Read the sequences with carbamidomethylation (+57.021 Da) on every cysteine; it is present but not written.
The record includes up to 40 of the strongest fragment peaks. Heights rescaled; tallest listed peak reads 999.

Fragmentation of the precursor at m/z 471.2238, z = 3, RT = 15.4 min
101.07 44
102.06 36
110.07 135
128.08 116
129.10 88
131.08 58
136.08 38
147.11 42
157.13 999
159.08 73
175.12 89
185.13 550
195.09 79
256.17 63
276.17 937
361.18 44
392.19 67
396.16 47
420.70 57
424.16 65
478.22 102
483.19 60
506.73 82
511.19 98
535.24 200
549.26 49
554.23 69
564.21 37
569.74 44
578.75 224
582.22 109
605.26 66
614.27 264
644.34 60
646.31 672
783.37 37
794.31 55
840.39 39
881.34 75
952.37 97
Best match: ALASGGN[+0.9840]GHPASDTR
Match confidence: strong
Mods: deamidation on N7; Calculated monoisotopic mass: 1410.6488 Da; Precursor error: +0.6 ppm; Cleavages seen: 10 of 14; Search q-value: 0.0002; Order not shown by the fragments: A1-L2, G6-N7, A11-D13
Annotated peaks: [(175.12, "y1"), (276.17, "y2"), (549.26, "y5"), (646.31, "y6"), (783.37, "y7"), (392.19, "y7^2"), (840.39, "y8"), (420.70, "y8^2"), (506.73, "y10^2"), (535.24, "y11^2"), (578.75, "y12^2"), (614.27, "y13^2"), (185.13, "b2"), (256.17, "b3"), (569.74, "y12-18^2"), (605.26, "y13-18^2"), (157.13, "a2"), (131.08, "internal-AS-28"), (159.08, "internal-AS"), (195.09, "internal-GH"), (110.07, "imm H")]

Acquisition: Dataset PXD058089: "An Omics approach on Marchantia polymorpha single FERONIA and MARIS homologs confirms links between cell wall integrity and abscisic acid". The sample comes from Marchantia polymorpha. Experimental condition: run type: fraction series; material: thallus with rhizoids; pooled conditions: Tak-1, Tak-2, Mpfer-1, Mpmri-1; extract: strong cation exchange fractionation; fraction: SCX fraction 6. Proteolytic enzyme: trypsin. Data were collected with HCD fragmentation on Q Exactive Plus.